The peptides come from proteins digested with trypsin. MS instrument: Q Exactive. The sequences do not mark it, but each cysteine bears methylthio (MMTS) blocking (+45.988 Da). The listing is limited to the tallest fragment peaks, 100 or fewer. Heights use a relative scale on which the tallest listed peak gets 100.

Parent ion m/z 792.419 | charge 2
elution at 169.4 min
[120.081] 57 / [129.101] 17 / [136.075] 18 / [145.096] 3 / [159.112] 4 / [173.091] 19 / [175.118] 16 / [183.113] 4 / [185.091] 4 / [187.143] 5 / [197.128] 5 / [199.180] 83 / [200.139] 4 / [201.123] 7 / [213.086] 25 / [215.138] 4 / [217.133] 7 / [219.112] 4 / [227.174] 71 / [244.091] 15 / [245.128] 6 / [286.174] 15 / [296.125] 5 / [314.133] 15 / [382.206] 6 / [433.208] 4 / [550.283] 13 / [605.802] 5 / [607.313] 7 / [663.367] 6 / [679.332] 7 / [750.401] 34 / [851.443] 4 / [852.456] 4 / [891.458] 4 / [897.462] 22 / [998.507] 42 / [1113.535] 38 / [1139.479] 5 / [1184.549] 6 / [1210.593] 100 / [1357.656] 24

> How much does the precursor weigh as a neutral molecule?
1582.823 Da, where the mass equals 2 times (m/z − 1.00728).

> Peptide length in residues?
Its length is 13 residues.

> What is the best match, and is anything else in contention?
* LIFPDTFSICLLR: firm

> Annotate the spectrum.
120.081: imm(F), 175.118: y1, 183.113: int(SI-18), 185.091: int(PD-28), 199.180: a2, 201.123: int(SI), 213.086: int(PD), 217.133: int(FP-28), 227.174: b2, 245.128: int(FP), 296.125: int(PDT-18), 314.133: int(PDT), 550.283: y4, 605.802: y10^2+, 663.367: y5, 679.332: y11^2+, 750.401: y6, 897.462: y7, 998.507: y8, 1113.535: y9, 1210.593: y10, 1357.656: y11

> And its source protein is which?
tRNA (32-2'-O)-methyltransferase regulator TRM732 (TRM732, Q03496), residues 65 to 77.